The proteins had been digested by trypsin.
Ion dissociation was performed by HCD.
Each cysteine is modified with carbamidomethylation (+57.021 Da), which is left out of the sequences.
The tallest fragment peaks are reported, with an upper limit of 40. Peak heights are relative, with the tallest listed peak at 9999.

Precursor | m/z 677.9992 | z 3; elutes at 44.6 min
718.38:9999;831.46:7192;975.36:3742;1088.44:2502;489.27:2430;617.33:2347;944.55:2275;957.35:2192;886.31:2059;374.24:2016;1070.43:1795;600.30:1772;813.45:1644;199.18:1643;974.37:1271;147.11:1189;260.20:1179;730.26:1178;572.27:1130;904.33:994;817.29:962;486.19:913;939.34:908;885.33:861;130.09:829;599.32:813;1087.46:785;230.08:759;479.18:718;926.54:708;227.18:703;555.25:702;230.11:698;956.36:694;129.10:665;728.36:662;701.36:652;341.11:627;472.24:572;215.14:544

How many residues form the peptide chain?
It contains 19 residues.

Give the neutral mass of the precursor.
2030.976 Da = 3 × (m/z − 1.00728).

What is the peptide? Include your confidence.
SPSQ(+0.98)GDEDSALILTQDNLK (prob. 95%)

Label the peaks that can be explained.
[(129.10, "y1-18"), (130.09, "y1-17"), (147.11, "y1"), (199.18, "internal LI-28"), (215.14, "internal LT"), (227.18, "internal LI"), (230.08, "internal DN"), (230.11, "internal TQ"), (260.20, "y2"), (374.24, "y3"), (472.24, "y4-17"), (486.19, "internal PSQ(+0.98)GD"), (489.27, "y4"), (599.32, "y5-18"), (600.30, "y5-17"), (617.33, "y5"), (718.38, "y6"), (813.45, "y7-18"), (817.29, "b8"), (831.46, "y7"), (886.31, "b9-18"), (904.33, "b9"), (926.54, "y8-18"), (944.55, "y8"), (957.35, "b10-18"), (975.36, "b10"), (1070.43, "b11-18"), (1088.44, "b11")]

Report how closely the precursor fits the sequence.
Calculation gives m/z 677.9954, hence an error of +5.6 ppm.